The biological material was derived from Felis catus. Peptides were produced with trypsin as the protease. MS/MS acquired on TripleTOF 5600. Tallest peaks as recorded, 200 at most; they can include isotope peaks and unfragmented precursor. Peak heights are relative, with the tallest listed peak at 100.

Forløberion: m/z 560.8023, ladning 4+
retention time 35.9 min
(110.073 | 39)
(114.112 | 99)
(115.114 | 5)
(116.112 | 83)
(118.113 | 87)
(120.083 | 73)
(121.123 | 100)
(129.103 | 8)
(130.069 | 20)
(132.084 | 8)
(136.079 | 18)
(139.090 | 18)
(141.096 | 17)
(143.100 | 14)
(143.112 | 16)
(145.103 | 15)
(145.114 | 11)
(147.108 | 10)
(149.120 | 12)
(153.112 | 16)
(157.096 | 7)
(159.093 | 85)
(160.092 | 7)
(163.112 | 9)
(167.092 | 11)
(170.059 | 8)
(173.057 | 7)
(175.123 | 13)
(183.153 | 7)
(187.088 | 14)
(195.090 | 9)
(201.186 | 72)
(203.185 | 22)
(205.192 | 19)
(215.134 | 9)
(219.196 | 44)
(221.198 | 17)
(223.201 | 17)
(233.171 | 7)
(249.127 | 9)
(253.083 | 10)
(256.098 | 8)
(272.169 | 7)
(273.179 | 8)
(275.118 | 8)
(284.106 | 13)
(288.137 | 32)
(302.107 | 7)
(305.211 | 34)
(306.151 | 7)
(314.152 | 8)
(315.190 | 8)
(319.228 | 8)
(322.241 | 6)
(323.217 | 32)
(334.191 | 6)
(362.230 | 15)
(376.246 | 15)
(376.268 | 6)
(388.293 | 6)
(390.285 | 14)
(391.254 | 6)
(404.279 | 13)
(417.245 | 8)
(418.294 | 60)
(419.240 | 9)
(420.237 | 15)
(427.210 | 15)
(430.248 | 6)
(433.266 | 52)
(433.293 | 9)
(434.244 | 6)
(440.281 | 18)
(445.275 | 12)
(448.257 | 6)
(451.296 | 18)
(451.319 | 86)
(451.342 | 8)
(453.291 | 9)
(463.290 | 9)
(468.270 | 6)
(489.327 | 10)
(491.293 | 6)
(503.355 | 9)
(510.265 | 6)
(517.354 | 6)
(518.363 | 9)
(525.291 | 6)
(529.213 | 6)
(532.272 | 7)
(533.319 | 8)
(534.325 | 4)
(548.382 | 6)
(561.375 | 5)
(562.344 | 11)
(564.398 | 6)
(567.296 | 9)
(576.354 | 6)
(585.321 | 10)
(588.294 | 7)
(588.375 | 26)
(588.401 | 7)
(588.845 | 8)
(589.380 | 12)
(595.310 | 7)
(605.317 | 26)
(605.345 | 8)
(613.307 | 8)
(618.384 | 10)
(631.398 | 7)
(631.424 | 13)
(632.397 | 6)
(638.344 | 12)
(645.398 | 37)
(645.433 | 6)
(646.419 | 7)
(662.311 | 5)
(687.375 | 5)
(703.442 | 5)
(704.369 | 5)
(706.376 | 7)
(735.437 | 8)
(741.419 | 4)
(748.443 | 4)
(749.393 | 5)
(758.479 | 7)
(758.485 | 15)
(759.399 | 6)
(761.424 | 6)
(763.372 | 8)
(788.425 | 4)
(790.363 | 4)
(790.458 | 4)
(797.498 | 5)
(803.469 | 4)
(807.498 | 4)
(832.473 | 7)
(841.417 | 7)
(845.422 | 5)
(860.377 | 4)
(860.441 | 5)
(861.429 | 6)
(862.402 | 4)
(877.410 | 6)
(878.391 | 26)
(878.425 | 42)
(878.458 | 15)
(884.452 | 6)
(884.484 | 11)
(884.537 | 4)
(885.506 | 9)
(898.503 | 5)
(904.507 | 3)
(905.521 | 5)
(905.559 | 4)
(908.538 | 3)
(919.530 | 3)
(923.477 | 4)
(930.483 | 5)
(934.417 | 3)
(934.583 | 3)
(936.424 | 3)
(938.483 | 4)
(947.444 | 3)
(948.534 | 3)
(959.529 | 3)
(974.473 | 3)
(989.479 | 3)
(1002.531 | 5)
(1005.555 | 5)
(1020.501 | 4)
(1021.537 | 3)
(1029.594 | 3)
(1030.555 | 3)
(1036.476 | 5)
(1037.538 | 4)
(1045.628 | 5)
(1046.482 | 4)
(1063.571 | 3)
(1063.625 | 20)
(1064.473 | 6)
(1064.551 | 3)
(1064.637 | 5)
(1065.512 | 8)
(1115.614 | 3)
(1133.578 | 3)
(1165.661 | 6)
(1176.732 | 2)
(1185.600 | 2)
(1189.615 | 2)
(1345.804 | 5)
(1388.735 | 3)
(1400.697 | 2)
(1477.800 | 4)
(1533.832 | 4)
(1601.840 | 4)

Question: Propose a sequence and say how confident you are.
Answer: [iTRAQ8plex]-QGDTGDWIGTFLGHK[iTRAQ8plex] - 99%

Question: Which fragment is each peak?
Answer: imm. H = 110.073, reporter ion = 114.112, reporter ion = 115.114, reporter ion = 116.112, reporter ion = 118.113, imm. W = 159.093, intact tag = 305.211, b1 = 433.266, y1 = 451.319, b3-NH3 = 588.294, y2 = 588.375, y8++ = 588.845, y2 M+1 = 589.380, b3 = 605.317, y3 = 645.398, b4 = 706.376, y4 = 758.485, y11-NH3++ = 759.399, b6 = 878.425, y5 = 905.559, y7-H2O = 1045.628, b7-H2O = 1046.482, y7 = 1063.625, y7 M+1 = 1064.637, y10 = 1477.800

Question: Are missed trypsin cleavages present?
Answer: No missed sites.

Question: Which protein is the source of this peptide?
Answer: Serine-threonine kinase receptor-associated protein (STRAP, A0ABI7Z2K7), residues 45 to 59.

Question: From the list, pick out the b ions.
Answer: b1, b3, b4 and b6.

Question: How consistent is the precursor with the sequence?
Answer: The computed m/z is 560.8034; the error is therefore -2.0 ppm.